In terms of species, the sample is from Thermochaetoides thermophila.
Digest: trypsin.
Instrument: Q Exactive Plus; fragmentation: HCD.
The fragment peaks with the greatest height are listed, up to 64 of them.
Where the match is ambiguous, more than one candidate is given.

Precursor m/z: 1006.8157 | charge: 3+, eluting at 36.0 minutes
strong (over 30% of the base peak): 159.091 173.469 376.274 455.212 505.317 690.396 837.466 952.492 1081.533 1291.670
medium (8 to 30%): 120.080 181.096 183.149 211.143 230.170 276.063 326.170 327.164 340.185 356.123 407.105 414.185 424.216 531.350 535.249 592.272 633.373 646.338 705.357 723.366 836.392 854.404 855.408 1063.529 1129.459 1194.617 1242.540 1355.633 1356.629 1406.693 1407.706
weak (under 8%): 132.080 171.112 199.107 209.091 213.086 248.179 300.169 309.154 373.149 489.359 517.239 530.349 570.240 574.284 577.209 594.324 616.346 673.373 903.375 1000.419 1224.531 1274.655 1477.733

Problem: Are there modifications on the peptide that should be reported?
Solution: Yes, this peptide carries carbamidomethylation on C9 and a TMT 6/10/11-plex tag on K24.

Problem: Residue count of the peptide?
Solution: Its length is 24 residues.

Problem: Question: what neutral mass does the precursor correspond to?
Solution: 3017.425 Da = 3 × (m/z − 1.00728).

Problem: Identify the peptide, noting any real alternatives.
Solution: EPPTQGLMC[Carbamidomethyl]DILWADPLEDFGQEK[TMT6plex]
Estimated confidence: 99%

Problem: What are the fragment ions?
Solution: 376.274 = y1; 505.317 = y2; 633.373 = y3; 690.396 = y4; 837.466 = y5; 952.492 = y6; 1081.533 = y7; 1194.617 = y8; 1291.670 = y9; 646.338 = y9 2+; 1406.693 = y10; 1477.733 = y11; 723.366 = b7; 854.404 = b8; 1129.459 = b10; 1242.540 = b11; 1355.633 = b12; 616.346 = y3-NH3; 673.373 = y4-NH3; 1063.529 = y7-H2O; 209.091 = b2-H2O; 535.249 = b5-H2O; 592.272 = b6-H2O; 705.357 = b7-H2O; 836.392 = b8-H2O; 1224.531 = b11-H2O; 199.107 = a2; 171.112 = internal GL; 183.149 = internal PL-CO; 211.143 = internal PL; 213.086 = internal DP; 276.063 = internal C[Carbamidomethyl]D; 300.169 = internal LW; 309.154 = internal PTQ-H2O; 326.170 = internal DPL; 327.164 = internal PTQ; 340.185 = internal PLE; 373.149 = internal WAD; 407.105 = internal MC[Carbamidomethyl]D; 424.216 = internal PPTQ; 455.212 = internal DPLE; 594.324 = internal PPTQGL; 120.080 = immonium F; 159.091 = immonium W; 230.170 = tag ion; 855.408 = b8 iso1; 1356.629 = b12 iso1; 1407.706 = y10 iso1

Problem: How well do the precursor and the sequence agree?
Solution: Calc. m/z 1006.8191, error -3.3 ppm.

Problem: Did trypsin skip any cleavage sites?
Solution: It has none.

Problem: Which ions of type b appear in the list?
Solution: b7, b8, b10, b11 and b12.